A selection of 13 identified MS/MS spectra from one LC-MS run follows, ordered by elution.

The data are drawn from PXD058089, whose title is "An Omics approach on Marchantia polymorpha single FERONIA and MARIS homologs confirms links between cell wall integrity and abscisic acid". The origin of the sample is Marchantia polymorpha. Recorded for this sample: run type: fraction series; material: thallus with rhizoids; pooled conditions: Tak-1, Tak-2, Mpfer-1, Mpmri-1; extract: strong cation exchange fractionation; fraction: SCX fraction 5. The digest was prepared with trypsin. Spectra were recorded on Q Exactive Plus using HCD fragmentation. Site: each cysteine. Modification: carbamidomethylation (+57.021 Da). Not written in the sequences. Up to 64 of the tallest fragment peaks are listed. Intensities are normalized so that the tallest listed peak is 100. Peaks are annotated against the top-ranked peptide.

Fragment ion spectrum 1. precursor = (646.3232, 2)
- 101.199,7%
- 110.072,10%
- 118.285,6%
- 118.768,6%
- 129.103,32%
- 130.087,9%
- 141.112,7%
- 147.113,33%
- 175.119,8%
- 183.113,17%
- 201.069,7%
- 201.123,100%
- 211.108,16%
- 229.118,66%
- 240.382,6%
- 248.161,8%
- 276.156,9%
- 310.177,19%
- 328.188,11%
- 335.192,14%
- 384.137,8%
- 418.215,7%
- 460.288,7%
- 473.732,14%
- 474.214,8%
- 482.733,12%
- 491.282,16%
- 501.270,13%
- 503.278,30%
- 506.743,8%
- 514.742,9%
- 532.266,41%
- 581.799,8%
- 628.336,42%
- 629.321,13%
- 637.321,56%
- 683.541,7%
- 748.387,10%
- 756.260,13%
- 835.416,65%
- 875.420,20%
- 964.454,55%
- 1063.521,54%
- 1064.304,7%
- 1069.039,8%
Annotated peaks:
147.113  y1
276.156  y2
491.282  y4
310.177  y5²⁺
748.387  y6
835.416  y7
418.215  y7²⁺
964.454  y8
482.733  y8²⁺
1063.521  y9
532.266  y9²⁺
581.799  y10²⁺
229.118  b2
328.188  b3
129.103  y1-H2O
130.087  y1-NH3
473.732  y8-H2O²⁺
474.214  y8-NH3²⁺
211.108  b2-H2O
201.123  a2
637.321  parent-H2O²⁺
Candidate peptides:
1. EVVESEQSKEK [high]

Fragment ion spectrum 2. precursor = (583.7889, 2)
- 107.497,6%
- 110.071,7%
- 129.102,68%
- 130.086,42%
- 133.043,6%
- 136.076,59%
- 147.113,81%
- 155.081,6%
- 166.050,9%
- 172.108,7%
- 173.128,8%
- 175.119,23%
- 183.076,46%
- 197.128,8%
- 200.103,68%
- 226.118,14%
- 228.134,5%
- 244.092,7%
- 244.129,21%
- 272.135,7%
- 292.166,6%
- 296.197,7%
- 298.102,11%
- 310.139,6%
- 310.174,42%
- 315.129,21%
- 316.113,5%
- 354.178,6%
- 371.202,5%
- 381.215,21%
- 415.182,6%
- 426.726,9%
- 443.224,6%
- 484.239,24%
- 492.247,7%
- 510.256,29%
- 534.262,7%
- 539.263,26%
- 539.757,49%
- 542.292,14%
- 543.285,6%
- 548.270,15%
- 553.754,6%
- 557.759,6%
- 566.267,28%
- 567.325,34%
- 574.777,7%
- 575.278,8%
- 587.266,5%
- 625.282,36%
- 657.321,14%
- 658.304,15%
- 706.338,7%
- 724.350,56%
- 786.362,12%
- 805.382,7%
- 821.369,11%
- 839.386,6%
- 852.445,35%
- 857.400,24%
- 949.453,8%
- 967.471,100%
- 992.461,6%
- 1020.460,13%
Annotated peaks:
147.113  y1
310.174  y2
381.215  y3
510.256  y4
625.282  y5
724.350  y6
852.445  y7
426.726  y7²⁺
967.471  y8
484.239  y8²⁺
548.270  y9²⁺
200.103  b2
315.129  b3
443.224  b4
542.292  b5
657.321  b6
786.362  b7
857.400  b8
1020.460  b9
129.102  y1-H2O
130.086  y1-NH3
292.166  y2-H2O
492.247  y4-H2O
706.338  y6-H2O
949.453  y8-H2O
539.263  y9-H2O²⁺
539.757  y9-NH3²⁺
183.076  b2-NH3
298.102  b3-NH3
839.386  b8-H2O
172.108  a2
992.461  a9
574.777  parent-H2O²⁺
575.278  parent-NH3²⁺
244.092  internal QD
244.129  internal DK
316.113  internal DEA
415.182  internal VDEA
136.076  imm. Y
Candidate peptides:
1. AQDKVDEAYK [high]

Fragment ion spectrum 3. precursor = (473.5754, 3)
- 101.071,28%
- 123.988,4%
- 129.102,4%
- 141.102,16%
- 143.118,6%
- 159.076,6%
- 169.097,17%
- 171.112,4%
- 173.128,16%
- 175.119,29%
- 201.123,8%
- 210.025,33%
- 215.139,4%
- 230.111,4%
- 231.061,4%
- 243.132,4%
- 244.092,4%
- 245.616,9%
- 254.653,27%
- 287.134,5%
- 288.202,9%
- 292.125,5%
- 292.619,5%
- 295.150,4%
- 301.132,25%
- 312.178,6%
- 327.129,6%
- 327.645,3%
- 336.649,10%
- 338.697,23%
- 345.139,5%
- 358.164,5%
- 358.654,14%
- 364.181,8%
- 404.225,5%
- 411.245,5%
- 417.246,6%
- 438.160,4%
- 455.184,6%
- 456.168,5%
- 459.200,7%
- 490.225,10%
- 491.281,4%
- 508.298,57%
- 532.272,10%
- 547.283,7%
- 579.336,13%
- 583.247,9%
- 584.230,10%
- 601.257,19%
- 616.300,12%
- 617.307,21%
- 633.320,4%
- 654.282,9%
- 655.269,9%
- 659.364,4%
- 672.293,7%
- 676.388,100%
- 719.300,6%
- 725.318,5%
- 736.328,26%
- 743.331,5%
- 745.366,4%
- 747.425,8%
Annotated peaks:
175.119  y1
312.178  y2
411.245  y3
508.298  y4
254.653  y4²⁺
579.336  y5
676.388  y6
338.697  y6²⁺
747.425  y7
244.092  b2
345.139  b3
601.257  b5
672.293  b6
743.331  b7
295.150  y2-NH3
659.364  y6-NH3
327.129  b3-H2O
455.184  b4-H2O
456.168  b4-NH3
583.247  b5-H2O
584.230  b5-NH3
654.282  b6-H2O
655.269  b6-NH3
725.318  b7-H2O
101.071  a1
141.102  internal AP-CO
169.097  internal AP
Candidate peptides:
1. QDTQQAAPAPVHR [high]

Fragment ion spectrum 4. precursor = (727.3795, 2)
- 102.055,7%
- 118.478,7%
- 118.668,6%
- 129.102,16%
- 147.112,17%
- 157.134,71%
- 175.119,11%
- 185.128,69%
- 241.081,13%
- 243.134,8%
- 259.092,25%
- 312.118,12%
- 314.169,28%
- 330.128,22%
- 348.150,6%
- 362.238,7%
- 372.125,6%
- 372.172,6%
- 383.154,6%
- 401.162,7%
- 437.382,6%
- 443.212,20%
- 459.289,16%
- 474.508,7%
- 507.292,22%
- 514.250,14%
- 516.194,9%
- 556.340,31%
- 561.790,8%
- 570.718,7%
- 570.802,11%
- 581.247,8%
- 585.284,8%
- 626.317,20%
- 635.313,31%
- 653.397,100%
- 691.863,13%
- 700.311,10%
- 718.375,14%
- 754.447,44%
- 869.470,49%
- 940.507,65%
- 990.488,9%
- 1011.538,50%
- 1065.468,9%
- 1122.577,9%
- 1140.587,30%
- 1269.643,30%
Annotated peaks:
147.112  y1
362.238  y3
459.289  y4
556.340  y5
653.397  y6
754.447  y7
869.470  y8
940.507  y9
1011.538  y10
1140.587  y11
570.802  y11²⁺
1269.643  y12
635.313  y12²⁺
691.863  y13²⁺
185.128  b2
314.169  b3
443.212  b4
514.250  b5
585.284  b6
700.311  b7
129.102  y1-H2O
1122.577  y11-H2O
561.790  y11-H2O²⁺
626.317  y12-H2O²⁺
157.134  a2
718.375  parent-H2O²⁺
241.081  internal EE-H2O
243.134  internal LE
259.092  internal EE
312.118  internal EEA-H2O
330.128  internal EEA
372.172  internal LEE
401.162  internal EEAA
507.292  internal PPPSK
102.055  imm. E
Candidate peptides:
1. ALEEAADTPPPSKK [high]

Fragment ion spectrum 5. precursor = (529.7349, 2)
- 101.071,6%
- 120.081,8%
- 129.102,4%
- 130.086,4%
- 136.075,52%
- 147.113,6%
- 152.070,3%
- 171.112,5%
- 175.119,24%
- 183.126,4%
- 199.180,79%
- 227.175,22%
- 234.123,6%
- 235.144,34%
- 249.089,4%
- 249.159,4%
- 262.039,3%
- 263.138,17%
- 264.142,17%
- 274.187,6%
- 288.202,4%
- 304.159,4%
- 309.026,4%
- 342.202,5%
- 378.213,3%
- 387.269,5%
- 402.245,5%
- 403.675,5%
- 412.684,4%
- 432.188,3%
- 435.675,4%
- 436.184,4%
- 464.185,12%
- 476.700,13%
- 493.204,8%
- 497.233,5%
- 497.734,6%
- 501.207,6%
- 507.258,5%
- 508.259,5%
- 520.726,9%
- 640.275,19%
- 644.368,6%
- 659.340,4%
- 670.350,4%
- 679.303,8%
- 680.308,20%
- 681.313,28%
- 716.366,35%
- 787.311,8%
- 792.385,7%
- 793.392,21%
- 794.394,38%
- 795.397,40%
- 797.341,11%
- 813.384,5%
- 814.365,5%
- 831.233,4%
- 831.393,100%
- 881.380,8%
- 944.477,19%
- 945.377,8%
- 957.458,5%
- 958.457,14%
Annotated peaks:
147.113  y1
436.184  y3
493.204  y4
640.275  y5
787.311  y6
945.377  y8
171.112  b2
129.102  y1-H2O
130.086  y1-NH3
435.675  y7-H2O²⁺
881.380  y8-CH4SO
464.185  y8-H2O²⁺
497.734  parent-CH4SO²⁺
520.726  parent-H2O²⁺
120.081  imm. F
Candidate peptides:
1. LGTM[+15.9949]FGCEK [fairly high]

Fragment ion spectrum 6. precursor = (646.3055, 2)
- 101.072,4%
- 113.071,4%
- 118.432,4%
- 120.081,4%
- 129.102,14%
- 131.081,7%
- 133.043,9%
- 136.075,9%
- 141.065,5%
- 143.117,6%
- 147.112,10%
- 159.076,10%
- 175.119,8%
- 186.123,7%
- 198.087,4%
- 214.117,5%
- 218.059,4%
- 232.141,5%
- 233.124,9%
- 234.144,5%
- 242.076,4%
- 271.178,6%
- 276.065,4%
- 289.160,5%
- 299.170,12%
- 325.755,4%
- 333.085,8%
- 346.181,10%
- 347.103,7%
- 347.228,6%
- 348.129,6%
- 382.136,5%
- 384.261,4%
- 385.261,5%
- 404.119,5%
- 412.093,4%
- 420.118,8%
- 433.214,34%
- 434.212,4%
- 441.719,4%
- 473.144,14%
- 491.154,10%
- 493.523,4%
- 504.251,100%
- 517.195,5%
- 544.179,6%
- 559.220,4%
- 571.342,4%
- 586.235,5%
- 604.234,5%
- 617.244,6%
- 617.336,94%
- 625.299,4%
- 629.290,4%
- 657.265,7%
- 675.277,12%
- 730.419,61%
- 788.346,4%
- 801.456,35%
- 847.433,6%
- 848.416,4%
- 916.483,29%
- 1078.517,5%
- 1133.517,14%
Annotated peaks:
175.119  y1
232.141  y2
289.160  y3
346.181  y4
433.214  y5
504.251  y6
617.336  y7
730.419  y8
801.456  y9
916.483  y10
159.076  b2
491.154  b5
675.277  b7
141.065  b2-H2O
198.087  b3-H2O
473.144  b5-H2O
544.179  b6-H2O
657.265  b7-H2O
131.081  a2
218.059  internal GC
276.065  internal CD
333.085  internal GCD
347.103  internal CDA
420.118  internal SGCD
133.043  imm. C(cam)
Candidate peptides:
1. ASGCDALIASGGGR [high]

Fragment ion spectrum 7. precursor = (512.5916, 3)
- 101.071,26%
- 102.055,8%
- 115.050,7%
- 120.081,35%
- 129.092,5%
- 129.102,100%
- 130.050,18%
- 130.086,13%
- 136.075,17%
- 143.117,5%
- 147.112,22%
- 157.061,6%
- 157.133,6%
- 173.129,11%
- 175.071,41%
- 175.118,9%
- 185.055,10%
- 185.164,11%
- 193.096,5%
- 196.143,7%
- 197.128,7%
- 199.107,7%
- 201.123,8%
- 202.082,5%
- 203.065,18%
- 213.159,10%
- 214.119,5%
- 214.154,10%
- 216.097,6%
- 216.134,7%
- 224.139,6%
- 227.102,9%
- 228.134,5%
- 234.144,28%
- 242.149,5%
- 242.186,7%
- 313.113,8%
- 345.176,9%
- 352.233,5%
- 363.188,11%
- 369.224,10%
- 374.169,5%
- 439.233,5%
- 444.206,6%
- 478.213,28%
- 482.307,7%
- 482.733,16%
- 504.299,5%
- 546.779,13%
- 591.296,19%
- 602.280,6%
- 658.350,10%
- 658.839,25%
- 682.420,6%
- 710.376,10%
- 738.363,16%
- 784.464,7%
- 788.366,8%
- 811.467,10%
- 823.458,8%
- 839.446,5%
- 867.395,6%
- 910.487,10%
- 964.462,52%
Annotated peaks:
147.112  y1
234.144  y2
363.188  y3
478.213  y4
591.296  y5
738.363  y6
964.462  y8
482.733  y8²⁺
546.779  y9²⁺
203.065  b2
444.206  b4
129.102  y1-H2O
130.086  y1-NH3
216.134  y2-H2O
345.176  y3-H2O
658.350  y11-H2O²⁺
658.839  y11-NH3²⁺
185.055  b2-H2O
313.113  b3-H2O
175.071  a2
199.107  internal PE-CO
214.154  internal QL-CO
216.097  internal SQ
227.102  internal PE
242.149  internal QL
242.186  internal LK
374.169  internal PEF
602.280  internal PEFLD
101.071  imm. Q
102.055  imm. E
120.081  imm. F
Candidate peptides:
1. DSQLKPEFLDESK [high]

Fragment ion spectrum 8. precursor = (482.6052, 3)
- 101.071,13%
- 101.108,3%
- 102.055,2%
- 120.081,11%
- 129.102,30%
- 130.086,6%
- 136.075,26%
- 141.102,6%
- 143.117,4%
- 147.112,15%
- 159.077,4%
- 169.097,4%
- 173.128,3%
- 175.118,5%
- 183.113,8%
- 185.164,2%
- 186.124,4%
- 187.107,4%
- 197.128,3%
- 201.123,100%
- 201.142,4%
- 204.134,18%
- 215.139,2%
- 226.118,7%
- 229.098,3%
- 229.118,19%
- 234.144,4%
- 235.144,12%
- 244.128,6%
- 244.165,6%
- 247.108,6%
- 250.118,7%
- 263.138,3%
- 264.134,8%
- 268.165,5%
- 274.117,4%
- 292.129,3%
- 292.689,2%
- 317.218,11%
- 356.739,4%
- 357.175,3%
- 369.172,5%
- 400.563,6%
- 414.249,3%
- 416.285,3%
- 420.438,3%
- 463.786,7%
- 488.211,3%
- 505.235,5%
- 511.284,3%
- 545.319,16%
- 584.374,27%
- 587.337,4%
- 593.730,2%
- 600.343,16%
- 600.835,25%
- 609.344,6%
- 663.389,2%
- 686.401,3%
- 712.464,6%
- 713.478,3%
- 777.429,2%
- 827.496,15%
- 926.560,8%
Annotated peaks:
147.112  y1
204.134  y2
317.218  y3
416.285  y4
244.165  y5²⁺
584.374  y6
292.689  y6²⁺
712.464  y7
356.739  y7²⁺
827.496  y8
414.249  y8²⁺
926.560  y9
463.786  y9²⁺
545.319  y10²⁺
609.344  y11²⁺
229.118  b2
357.175  b3
129.102  y1-H2O
130.086  y1-NH3
186.124  y2-H2O
187.107  y2-NH3
600.343  y11-H2O²⁺
600.835  y11-NH3²⁺
201.123  a2
141.102  internal PA-CO
169.097  internal PA
235.144  internal YV-CO
244.128  internal DK
263.138  internal YV
264.134  internal QY-CO
268.165  internal PAV
292.129  internal QY
101.071  imm. Q
101.108  imm. K
136.075  imm. Y
Candidate peptides:
1. DLQYVDKPAVLGK [high]

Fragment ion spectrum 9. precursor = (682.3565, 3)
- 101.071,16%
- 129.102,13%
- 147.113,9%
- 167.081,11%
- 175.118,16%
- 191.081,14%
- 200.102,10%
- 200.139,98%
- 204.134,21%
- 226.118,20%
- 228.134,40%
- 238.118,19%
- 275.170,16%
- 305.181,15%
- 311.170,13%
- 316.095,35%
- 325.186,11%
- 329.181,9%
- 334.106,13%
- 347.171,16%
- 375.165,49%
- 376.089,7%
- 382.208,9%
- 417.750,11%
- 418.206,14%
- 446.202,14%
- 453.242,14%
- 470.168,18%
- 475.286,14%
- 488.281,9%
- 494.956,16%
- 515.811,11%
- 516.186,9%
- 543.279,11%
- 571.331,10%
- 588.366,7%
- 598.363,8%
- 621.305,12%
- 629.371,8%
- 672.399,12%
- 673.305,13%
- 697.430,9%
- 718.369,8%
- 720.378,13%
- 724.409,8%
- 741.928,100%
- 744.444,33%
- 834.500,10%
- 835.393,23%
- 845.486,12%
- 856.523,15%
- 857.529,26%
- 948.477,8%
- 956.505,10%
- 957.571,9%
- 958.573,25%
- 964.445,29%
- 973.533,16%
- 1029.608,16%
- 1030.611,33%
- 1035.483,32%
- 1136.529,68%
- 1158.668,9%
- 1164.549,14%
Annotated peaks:
147.113  y1
204.134  y2
305.181  y3
475.286  y5
588.366  y6
845.486  y8
973.533  y9
543.279  b5
129.102  y1-H2O
956.505  y9-NH3
101.071  imm. Q
Candidate peptides:
1. GDKEISSQQVQEQLGLTGK [fairly high]

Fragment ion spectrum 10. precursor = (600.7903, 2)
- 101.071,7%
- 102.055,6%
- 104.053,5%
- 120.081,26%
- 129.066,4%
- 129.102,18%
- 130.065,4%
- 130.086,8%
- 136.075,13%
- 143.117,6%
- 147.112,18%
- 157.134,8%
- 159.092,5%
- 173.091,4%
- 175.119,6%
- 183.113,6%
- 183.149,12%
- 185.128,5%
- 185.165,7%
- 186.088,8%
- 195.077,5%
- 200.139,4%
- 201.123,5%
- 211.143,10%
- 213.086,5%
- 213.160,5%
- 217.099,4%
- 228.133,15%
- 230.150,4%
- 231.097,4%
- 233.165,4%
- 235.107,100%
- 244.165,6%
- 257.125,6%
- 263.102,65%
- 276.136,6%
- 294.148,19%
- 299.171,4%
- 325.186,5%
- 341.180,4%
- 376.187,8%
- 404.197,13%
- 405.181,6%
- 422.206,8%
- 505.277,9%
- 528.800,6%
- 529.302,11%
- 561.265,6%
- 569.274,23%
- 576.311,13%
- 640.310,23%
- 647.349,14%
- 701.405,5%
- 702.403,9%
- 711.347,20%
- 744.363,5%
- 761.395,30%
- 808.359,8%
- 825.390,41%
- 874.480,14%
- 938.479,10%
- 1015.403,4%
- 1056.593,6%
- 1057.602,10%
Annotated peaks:
147.112  y1
294.148  y2
422.206  y3
569.274  y4
640.310  y5
711.347  y6
825.390  y7
938.479  y8
263.102  b2
376.187  b3
561.265  b5
129.102  y1-H2O
130.086  y1-NH3
230.150  y2-CH4SO
276.136  y2-H2O
404.197  y3-H2O
405.181  y3-NH3
505.277  y4-CH4SO
576.311  y5-CH4SO
647.349  y6-CH4SO
761.395  y7-CH4SO
808.359  y7-NH3
874.480  y8-CH4SO
235.107  a2
186.088  internal NA
200.139  internal IN-CO
228.133  internal IN
257.125  internal NAA
299.171  internal INA
101.071  imm. Q
104.053  imm. M
120.081  imm. F
Candidate peptides:
1. DFINAAFQM[+15.9949]K [high]

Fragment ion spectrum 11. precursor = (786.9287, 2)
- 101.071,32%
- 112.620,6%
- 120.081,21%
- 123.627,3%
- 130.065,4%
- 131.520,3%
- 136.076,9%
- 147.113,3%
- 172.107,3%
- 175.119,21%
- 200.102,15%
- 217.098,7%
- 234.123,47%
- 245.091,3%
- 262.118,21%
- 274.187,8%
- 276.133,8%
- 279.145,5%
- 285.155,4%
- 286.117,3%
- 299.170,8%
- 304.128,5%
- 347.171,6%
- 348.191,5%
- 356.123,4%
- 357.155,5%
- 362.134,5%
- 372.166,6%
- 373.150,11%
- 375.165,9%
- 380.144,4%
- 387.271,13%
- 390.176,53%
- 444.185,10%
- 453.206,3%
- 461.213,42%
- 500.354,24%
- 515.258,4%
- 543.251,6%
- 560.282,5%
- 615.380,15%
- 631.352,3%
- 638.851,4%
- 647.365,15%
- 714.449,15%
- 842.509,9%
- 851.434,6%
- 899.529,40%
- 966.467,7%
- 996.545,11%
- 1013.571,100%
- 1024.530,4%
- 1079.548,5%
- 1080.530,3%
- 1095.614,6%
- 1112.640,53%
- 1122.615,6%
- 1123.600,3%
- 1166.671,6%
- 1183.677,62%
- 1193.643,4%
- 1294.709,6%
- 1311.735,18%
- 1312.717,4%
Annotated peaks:
175.119  y1
274.187  y2
387.271  y3
500.354  y4
615.380  y5
714.449  y6
842.509  y7
899.529  y8
1013.571  y9
1112.640  y10
1183.677  y11
1311.735  y12
262.118  b2
390.176  b3
461.213  b4
560.282  b5
996.545  y9-NH3
1095.614  y10-NH3
1294.709  y12-NH3
647.365  y12-H2O²⁺
245.091  b2-NH3
372.166  b3-H2O
373.150  b3-NH3
444.185  b4-NH3
543.251  b5-NH3
234.123  a2
172.107  internal QA-CO
200.102  internal QA
276.133  internal FQ
285.155  internal AVN
299.170  internal QAV
347.171  internal FQA
101.071  imm. Q
120.081  imm. F
Candidate peptides:
1. NFQAVNGQVDLLVR [high]

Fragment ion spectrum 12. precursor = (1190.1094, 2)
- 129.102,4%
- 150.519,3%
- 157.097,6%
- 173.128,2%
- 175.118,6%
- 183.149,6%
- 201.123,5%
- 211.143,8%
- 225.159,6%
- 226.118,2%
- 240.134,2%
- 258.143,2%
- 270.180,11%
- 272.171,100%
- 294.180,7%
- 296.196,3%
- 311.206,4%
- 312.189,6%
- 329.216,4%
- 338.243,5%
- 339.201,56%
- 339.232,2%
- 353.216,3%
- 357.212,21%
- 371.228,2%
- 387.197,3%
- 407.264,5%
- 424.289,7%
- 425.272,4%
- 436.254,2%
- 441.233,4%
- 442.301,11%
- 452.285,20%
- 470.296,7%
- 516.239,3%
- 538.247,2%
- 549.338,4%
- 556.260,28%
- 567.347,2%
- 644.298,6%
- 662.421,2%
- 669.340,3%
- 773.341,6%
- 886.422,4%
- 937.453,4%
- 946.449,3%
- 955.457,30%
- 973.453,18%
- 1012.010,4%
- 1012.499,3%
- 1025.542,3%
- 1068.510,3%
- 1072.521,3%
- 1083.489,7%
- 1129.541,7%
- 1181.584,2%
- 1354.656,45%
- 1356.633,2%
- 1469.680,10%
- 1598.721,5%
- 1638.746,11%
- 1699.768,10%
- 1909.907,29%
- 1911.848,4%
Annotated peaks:
175.118  y1
272.171  y2
387.197  y3
516.239  y4
644.298  y5
773.341  y6
886.422  y7
973.453  y8
1072.521  y9
1129.541  y10
1354.656  y12
1469.680  y13
1598.721  y14
1699.768  y15
1909.907  y17
955.457  y17²⁺
157.097  b2
270.180  b3
357.212  b4
470.296  b5
567.347  b6
1025.542  b10
946.449  y17-H2O²⁺
339.201  b4-H2O
452.285  b5-H2O
549.338  b6-H2O
662.421  b7-H2O
129.102  a2
329.216  a4
442.301  a5
1181.584  parent-NH3²⁺
173.128  internal LS-CO
183.149  internal LP-CO
201.123  internal LS
211.143  internal LP
226.118  internal PQ
294.180  internal PIT-H2O
312.189  internal PIT
425.272  internal LPIT
441.233  internal PITE
556.260  internal PITED
Candidate peptides:
1. GVLSLPITEDPQGVSLEQEDPR [high]

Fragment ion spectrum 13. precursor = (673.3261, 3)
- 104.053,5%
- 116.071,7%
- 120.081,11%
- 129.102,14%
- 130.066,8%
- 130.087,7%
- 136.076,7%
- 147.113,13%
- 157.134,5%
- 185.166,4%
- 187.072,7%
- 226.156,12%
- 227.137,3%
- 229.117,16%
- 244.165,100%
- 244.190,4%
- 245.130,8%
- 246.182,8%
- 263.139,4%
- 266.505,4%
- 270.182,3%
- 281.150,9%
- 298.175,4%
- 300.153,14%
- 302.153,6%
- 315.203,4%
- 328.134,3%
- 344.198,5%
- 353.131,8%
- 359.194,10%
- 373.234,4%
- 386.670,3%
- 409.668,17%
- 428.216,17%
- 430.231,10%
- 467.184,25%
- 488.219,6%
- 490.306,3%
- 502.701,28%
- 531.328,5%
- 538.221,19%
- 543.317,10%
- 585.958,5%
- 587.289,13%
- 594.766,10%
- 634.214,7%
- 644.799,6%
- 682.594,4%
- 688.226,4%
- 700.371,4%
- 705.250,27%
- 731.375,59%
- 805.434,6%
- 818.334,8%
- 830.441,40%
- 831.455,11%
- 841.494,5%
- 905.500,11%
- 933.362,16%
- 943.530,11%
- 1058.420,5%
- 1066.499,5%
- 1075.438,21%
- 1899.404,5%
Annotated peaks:
147.113  y1
244.165  y2
359.194  y3
430.231  y4
543.317  y5
731.375  y7
830.441  y8
943.530  y9
634.214  b5
705.250  b6
818.334  b7
933.362  b8
1075.438  b10
129.102  y1-H2O
130.087  y1-NH3
226.156  y2-H2O
227.137  y2-NH3
688.226  b6-NH3
1058.420  b10-NH3
187.072  internal DA
229.117  internal ID
245.130  internal ML
270.182  internal IVG
300.153  internal DAI
302.153  internal GML
428.216  internal QDAI
104.053  imm. M
Candidate peptides:
1. M[+15.9949]ENQDAIDAAIVGMLADPK [high]